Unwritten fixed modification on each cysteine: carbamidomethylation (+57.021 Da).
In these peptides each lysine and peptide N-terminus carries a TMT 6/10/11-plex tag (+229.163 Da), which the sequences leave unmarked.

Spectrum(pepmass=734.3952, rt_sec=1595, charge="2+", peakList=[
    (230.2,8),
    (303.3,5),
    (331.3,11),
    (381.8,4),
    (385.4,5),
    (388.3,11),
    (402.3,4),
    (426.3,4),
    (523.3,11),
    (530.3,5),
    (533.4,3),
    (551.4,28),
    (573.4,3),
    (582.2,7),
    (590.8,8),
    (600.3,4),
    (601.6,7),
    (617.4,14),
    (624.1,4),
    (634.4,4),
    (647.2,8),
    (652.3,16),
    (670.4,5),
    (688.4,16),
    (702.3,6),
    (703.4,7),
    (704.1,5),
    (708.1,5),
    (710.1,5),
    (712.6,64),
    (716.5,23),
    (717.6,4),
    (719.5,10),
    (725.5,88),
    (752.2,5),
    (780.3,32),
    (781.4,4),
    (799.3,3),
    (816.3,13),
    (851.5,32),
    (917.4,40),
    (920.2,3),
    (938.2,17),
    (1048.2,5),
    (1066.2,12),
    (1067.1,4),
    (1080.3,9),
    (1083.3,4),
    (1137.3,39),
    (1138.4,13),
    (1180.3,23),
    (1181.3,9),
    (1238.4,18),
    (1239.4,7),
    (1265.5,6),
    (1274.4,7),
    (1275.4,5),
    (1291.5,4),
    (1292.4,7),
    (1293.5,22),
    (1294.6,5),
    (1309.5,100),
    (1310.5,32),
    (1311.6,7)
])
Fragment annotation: 402.3 = y3 +NIR; 530.3 = y4 +Q; 617.4 = y5 +S; 688.4 = y6 +A; 816.3 = y7 +Q; 917.4 = y8 +T; 1080.3 = y9 +Y; 1137.3 = y10 +G; 331.3 = b1 +T; 388.3 = b2 +G; 551.4 = b3 +Y; 652.3 = b4 +T; 780.3 = b5 +Q; 851.5 = b6 +A; 938.2 = b7 +S; 1066.2 = b8 +Q; 1293.5 = b10 +NI; 600.3 = y5-NH3; 670.4 = y6-H2O; 799.3 = y7-NH3; 533.4 = b3-H2O; 634.4 = b4-H2O; 303.3 = a1; 523.3 = a3; 624.1 = a4; 725.5 = prec-H2O²⁺; 781.4 = b5+i; 1067.1 = b8+i; 1138.4 = y10+i; 1294.6 = b10+i
Peptide call: TGYTQASQNIR (confident)
Theoretical neutral mass: 1466.7680 Da | Mass error: +5.3 ppm | Bond coverage: 9 of 10 | Measured neutral mass: 1466.776 Da | Order not fixed by the main ion series: N9-I10

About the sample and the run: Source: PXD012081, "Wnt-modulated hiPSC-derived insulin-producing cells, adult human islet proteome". The sample was sourced from Homo sapiens. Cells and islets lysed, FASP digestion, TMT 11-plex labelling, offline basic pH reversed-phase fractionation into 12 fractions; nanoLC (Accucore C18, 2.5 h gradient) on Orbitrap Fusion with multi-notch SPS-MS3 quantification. Conditions of this sample: run type: fraction series; material: hiPSC-derived pancreatic endocrine cells and adult pancreatic islets (mixed in TMT pool); extract: basic pH reversed-phase peptide fraction. Proteins were proteolysed with trypsin. Instrument used: Orbitrap Fusion. Fragmentation used: CID. Fragment tolerance: 0.5 m/z.